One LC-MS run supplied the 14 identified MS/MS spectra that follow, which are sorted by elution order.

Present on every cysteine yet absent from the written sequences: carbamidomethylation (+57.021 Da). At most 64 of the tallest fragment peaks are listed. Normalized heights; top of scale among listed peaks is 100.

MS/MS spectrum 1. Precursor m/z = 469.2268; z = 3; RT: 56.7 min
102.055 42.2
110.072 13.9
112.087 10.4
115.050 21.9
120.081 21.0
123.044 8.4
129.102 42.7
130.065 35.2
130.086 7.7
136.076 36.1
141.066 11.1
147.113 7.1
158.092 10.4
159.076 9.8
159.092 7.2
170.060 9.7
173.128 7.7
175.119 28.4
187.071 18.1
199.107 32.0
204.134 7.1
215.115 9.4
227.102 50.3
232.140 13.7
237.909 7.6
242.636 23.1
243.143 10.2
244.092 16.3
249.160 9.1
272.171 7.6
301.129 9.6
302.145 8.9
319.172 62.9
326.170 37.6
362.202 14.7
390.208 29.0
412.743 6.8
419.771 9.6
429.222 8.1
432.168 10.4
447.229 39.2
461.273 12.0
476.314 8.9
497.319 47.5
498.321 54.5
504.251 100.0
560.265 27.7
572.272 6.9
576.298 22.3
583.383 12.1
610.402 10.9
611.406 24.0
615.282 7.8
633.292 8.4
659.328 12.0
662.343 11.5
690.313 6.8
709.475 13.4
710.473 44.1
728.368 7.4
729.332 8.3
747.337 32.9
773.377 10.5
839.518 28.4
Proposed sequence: ISSLSGGGGGGSGGGGGGK
Conf.: 90%
Fragment matches:
129.102,y1-H2O
130.086,y1-NH3
147.113,y1
173.128,a2
204.134,y2
243.143,y3-H2O
615.282,y9-H2O
633.292,y9
659.328,b8
690.313,y10
729.332,y11-H2O
747.337,y11
773.377,b10

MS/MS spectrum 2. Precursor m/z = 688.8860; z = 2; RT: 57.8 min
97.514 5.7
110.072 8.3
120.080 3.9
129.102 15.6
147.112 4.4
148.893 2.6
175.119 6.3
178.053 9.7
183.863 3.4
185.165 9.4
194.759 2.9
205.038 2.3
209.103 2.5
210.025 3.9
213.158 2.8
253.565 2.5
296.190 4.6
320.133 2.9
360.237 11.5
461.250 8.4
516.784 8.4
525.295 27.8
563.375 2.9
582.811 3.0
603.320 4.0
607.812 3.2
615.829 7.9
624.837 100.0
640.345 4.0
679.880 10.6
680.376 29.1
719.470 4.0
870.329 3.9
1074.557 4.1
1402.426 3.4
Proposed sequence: VLDTNDRFLRK
Conf.: 99%
Fragment matches:
120.080,imm F
129.102,y1-H2O
147.112,y1
185.165,a2
213.158,b2
360.237,y5++
516.784,y8-NH3++
525.295,y8++
563.375,y4
582.811,y9++
615.829,b10++
679.880,p-H2O++
680.376,p-NH3++
719.470,y5
1074.557,b9

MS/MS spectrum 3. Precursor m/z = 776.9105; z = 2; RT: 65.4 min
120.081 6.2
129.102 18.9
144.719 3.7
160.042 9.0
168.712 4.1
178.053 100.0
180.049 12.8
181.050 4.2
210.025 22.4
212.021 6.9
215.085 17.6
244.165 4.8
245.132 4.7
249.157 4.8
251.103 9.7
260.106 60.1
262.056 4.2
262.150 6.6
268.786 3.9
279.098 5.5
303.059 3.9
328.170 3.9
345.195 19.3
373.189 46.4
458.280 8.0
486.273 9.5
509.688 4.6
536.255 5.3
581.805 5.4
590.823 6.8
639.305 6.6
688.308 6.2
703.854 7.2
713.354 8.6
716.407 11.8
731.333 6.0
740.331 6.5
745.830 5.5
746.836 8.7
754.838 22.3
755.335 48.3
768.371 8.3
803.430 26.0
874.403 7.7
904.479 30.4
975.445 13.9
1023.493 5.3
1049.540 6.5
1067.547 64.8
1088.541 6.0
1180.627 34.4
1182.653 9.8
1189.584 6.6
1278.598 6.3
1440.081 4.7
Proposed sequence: GAMIIYTSGTTGRPK
Conf.: 99%
Fragment matches:
129.102,y1-H2O
244.165,y2
260.106,b3
345.195,a4
373.189,b4
458.280,a5
486.273,b5
581.805,y11-H2O++
590.823,y11++
703.854,b14++
716.407,y7
803.430,y8
904.479,y9
1049.540,y10-H2O
1067.547,y10
1180.627,y11

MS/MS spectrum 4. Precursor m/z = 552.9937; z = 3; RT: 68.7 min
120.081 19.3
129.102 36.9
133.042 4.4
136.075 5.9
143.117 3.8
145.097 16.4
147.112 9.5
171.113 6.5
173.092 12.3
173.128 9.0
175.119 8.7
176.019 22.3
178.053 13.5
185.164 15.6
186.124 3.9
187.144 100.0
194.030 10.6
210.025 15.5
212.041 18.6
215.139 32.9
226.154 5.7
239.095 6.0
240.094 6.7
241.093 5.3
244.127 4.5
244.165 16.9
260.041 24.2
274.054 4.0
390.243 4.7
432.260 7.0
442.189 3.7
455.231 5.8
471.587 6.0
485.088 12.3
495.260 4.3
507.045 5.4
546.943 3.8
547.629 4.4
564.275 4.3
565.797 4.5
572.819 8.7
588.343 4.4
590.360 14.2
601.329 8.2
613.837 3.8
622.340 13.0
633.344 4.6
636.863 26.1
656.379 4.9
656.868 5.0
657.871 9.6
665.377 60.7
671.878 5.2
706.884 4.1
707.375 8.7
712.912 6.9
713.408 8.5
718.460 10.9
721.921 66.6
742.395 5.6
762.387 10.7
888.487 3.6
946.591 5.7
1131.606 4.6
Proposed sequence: TILGPTENIKSISRK
Conf.: 99%
Fragment matches:
129.102,y1-H2O
143.117,internal-LG-CO
147.112,y1
171.113,internal-LG
187.144,a2
215.139,b2
390.243,y3
588.343,y10++
590.360,y5
636.863,y11++
656.379,y12-H2O++
656.868,y12-NH3++
665.377,y12++
712.912,y13-H2O++
713.408,y13-NH3++
718.460,y6
721.921,y13++

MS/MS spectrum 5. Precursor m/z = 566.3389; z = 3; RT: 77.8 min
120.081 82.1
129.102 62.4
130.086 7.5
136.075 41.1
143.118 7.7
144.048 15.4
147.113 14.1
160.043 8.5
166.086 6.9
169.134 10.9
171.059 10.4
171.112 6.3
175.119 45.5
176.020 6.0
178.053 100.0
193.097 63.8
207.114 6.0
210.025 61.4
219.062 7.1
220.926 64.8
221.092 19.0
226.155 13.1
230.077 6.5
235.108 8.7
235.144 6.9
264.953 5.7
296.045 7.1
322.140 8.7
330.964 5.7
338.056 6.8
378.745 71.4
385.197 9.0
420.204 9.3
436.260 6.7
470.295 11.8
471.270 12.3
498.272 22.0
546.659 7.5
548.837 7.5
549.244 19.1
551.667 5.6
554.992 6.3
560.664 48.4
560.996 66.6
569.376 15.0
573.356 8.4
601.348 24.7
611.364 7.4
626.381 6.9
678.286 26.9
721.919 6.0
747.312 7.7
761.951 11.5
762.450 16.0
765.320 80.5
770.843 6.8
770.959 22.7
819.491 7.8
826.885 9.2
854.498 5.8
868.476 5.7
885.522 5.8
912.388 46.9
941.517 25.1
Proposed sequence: RVTIMPKDIQLARR
Conf.: 90%
Fragment matches:
120.081,b2-NH3++
175.119,y1
378.745,y6++
436.260,y7++
471.270,b8++
548.837,y9++
560.664,p-NH3+++
560.996,p-NH3+++ M+1
573.356,a5
601.348,b5
626.381,y5-NH3
761.951,b13++
762.450,y13-NH3++
770.959,y13++
854.498,y7-NH3
941.517,b8

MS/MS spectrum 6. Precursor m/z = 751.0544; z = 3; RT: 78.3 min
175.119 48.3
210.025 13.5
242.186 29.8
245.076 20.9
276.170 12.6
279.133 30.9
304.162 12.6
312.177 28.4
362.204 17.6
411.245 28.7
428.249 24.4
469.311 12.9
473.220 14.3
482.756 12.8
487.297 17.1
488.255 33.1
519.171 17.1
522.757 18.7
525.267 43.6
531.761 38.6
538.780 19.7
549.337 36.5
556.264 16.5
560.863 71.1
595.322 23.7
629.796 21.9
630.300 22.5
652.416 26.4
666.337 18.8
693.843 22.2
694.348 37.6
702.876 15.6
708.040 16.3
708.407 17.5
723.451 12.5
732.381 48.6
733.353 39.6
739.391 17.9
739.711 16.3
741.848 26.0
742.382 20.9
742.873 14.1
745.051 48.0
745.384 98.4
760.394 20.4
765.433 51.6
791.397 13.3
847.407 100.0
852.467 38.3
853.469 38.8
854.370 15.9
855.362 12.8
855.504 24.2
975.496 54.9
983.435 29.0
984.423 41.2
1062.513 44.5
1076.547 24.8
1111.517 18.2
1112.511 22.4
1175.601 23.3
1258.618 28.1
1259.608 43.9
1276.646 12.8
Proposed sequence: EFKRETGVDLTKDNMALQR
Conf.: 90%
Fragment matches:
175.119,y1
276.170,internal-FK
487.297,y4
488.255,y8++
522.757,b9-H2O++
531.761,b9++
538.780,y9++
595.322,y10++
693.843,y12-NH3++
694.348,y12-NH3++ M+1
702.876,b12++
708.040,y18+++
732.381,y6
745.051,p-H2O+++
745.384,p-NH3+++
760.394,b13++
791.397,b6
847.407,y7
975.496,y8
1062.513,b9
1076.547,y9
1175.601,b10
1258.618,b11-H2O
1259.608,b11-NH3
1276.646,b11

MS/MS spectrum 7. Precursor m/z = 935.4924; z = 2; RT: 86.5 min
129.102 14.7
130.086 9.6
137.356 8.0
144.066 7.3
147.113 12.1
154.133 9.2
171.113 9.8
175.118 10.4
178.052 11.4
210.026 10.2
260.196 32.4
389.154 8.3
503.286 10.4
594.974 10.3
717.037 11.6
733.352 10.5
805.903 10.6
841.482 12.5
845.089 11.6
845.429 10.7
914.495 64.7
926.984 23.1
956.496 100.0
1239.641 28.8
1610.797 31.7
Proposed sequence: LIGRTWNDPSVQQDIK
Conf.: 90%
Fragment matches:
129.102,y1-H2O
130.086,y1-NH3
147.113,y1
171.113,internal-IG
260.196,y2
503.286,y4
805.903,b14++
841.482,b7
914.495,y8
926.984,p-NH3++
956.496,b8
1239.641,b11
1610.797,b14

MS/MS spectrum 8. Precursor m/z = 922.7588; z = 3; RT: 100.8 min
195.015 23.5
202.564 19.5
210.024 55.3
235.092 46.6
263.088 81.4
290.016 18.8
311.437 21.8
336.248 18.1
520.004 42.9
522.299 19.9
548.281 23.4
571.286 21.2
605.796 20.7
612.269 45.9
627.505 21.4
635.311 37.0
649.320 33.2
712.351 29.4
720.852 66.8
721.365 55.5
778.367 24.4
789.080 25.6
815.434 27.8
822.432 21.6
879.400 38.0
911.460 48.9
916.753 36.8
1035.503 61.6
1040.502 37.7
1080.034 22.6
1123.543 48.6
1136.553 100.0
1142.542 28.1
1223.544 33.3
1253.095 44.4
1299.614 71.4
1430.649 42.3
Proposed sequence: MMMQSGRKGTDIMYTGTLDCWRK
Conf.: 90%
Fragment matches:
235.092,a2
263.088,b2
612.269,b11++
649.320,y4
916.753,p-H2O+++
1035.503,y8
1136.553,y9
1223.544,b11
1299.614,y10
1430.649,y11

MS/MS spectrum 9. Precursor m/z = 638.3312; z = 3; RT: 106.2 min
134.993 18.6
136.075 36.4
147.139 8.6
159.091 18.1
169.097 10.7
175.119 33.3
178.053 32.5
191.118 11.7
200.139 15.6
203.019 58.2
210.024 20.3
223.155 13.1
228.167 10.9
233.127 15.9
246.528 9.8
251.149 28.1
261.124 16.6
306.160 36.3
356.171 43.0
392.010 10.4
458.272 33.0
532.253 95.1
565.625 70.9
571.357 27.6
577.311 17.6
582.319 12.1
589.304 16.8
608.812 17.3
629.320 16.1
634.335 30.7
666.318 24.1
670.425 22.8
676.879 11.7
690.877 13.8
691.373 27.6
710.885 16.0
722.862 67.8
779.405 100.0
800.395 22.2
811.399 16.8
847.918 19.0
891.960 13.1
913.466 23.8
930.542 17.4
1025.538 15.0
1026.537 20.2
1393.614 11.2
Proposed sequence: FAHLLDQVSRVDPEMR
Conf.: 90%
Fragment matches:
175.119,y1
191.118,a2
306.160,y2
356.171,b3
532.253,y4
565.625,y14+++
589.304,y15+++
608.812,y10++
666.318,y11++
691.373,b12++
722.862,y12++
779.405,y13++

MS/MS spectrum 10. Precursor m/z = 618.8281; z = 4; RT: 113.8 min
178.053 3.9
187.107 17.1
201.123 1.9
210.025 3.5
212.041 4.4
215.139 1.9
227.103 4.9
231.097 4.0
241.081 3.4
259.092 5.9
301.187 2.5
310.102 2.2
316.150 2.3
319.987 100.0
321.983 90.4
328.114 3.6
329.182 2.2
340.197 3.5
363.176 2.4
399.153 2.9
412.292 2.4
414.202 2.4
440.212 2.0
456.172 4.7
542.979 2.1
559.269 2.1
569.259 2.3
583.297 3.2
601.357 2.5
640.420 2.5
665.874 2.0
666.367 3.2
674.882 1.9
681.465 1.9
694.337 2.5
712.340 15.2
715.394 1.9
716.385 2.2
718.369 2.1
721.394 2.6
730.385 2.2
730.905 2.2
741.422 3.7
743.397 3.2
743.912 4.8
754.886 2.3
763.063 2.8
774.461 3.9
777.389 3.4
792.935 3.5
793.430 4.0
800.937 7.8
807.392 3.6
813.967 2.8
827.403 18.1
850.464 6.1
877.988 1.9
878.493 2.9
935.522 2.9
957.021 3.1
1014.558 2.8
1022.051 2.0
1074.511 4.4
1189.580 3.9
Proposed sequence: SVEESAGLVGLKLPHQPGGKGWEP
Conf.: 90%
Fragment matches:
187.107,b2
227.103,y2-H2O
316.150,b3
329.182,internal-SAGL
340.197,internal-PGGK
363.176,internal-PHQ
412.292,internal-GLKL
414.202,y8++
583.297,internal-PGGKGW
712.340,y7-H2O
743.397,b22+++
800.937,y15++
827.403,y8
850.464,y16++
935.522,y18++
1014.558,y20++
1074.511,y10-H2O
1189.580,y11

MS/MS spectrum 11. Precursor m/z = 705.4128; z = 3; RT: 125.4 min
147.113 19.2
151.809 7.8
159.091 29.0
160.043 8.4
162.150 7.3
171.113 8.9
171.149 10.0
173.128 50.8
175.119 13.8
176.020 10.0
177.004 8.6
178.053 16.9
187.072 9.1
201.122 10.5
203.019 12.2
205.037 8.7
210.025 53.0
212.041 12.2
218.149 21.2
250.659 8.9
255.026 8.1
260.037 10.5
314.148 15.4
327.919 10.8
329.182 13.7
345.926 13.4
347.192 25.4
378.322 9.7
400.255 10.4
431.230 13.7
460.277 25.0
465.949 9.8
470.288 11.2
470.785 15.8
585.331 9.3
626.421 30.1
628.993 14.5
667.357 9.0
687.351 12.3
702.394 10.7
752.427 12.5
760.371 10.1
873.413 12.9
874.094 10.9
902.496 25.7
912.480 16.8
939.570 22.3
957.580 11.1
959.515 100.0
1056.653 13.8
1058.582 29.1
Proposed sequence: LLKASIPFSVVGSNQLIEAK
Conf.: 90%
Fragment matches:
147.113,y1
201.122,y2-NH3
218.149,y2
329.182,y3-H2O
347.192,y3
400.255,internal-LKAS
431.230,internal-PFSV
460.277,y4
470.288,b9-H2O++
470.785,b9-NH3++
626.421,b6
902.496,y8
939.570,b9-H2O
957.580,b9
959.515,y9
1056.653,b10
1058.582,y10

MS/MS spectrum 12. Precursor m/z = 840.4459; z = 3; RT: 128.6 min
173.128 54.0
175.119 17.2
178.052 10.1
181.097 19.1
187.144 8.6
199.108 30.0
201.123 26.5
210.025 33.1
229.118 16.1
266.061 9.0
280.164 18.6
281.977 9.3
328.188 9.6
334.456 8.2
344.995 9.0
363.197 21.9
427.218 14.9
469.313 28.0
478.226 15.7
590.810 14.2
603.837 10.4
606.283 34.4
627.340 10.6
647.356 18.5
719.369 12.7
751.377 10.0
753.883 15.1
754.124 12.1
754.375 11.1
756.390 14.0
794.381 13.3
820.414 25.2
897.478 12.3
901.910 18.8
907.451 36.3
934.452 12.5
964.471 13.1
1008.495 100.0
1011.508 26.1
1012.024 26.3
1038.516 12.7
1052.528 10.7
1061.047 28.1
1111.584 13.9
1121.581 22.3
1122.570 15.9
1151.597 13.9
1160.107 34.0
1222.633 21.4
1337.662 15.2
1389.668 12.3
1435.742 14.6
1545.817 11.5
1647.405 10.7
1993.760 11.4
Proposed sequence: SLPTVEVTEKVNTITSTLQDTSR
Conf.: 99%
Fragment matches:
173.128,a2
175.119,y1
181.097,internal-PT-H2O
199.108,internal-PT
201.123,b2
229.118,internal-VE
280.164,b3-H2O
328.188,internal-VEV
363.197,y3
427.218,internal-PTVE
478.226,y4
606.283,y5
627.340,b6
719.369,y6
820.414,y7
897.478,y16++
907.451,y8
1008.495,y9
1011.508,y18++
1052.528,y19-NH3++
1061.047,y19++
1111.584,y20++
1121.581,y10
1151.597,y21-NH3++
1160.107,y21++
1222.633,y11
1435.742,y13
1545.817,y14-H2O

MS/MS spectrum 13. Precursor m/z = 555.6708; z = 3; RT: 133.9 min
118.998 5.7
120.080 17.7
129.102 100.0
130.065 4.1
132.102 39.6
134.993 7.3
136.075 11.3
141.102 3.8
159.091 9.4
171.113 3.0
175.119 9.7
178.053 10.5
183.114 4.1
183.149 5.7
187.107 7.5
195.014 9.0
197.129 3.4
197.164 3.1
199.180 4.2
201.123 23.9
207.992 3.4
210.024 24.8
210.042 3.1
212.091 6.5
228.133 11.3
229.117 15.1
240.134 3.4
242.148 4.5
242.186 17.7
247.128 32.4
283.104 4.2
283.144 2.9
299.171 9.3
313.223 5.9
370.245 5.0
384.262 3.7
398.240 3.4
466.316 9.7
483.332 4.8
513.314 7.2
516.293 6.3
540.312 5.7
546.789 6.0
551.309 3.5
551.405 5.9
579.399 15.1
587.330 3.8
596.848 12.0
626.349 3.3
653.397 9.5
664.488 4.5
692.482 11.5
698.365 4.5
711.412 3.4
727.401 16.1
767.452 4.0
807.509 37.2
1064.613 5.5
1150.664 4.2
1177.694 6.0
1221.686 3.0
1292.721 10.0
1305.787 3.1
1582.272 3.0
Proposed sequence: IKAAVEDPRVLLLDL
Conf.: 99%
Fragment matches:
132.102,y1
229.117,y2-H2O
242.148,internal-AAV
242.186,b2
247.128,y2
313.223,b3
370.245,internal-KAAV
384.262,b4
466.316,internal-PRVL
483.332,b5
540.312,b10++
579.399,internal-PRVLL
653.397,b12++
692.482,internal-PRVLLL
727.401,b7
767.452,b14++
1305.787,b12

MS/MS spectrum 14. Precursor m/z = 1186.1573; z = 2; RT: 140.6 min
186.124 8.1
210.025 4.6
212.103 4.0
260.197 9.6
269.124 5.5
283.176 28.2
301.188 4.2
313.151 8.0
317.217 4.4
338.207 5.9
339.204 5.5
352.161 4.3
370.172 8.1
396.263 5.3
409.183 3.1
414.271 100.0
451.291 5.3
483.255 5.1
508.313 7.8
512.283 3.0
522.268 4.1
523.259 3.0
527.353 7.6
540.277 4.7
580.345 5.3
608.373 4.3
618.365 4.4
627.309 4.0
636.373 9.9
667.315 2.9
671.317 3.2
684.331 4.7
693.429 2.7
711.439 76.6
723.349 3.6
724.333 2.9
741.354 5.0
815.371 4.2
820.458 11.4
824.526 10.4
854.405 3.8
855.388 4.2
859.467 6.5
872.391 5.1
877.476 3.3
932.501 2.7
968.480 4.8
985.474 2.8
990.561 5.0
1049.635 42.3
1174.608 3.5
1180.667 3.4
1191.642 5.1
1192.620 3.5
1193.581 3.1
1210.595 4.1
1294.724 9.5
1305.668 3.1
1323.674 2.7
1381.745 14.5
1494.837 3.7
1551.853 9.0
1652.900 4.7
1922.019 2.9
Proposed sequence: (pyro)-QILLGPNTGLSGGMPGALPSLPGKI
Conf.: 99%
Fragment matches:
186.124,internal-GK
212.103,internal-PN
260.197,y2
269.124,internal-GPN
283.176,internal-PGK
313.151,internal-PNT
317.217,y3
338.207,b3
339.204,internal-PGAL
370.172,internal-GPNT
396.263,y4-H2O
414.271,y4
451.291,b4
483.255,internal-PNTGL
508.313,b5
527.353,y5
580.345,internal-PSLPGK
693.429,y7-H2O
711.439,y7
820.458,b8
824.526,y8
859.467,b9-H2O
877.476,b9
932.501,y20++
990.561,b10
1049.635,y11
1174.608,b13-NH3
1180.667,y12
1191.642,b13
1294.724,y14
1381.745,y15
1494.837,y16
1551.853,y17
1652.900,y18

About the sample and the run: Species listed for the study: Homo sapiens and Mus musculus. Enzyme: trypsin. Source instrument: Q Exactive.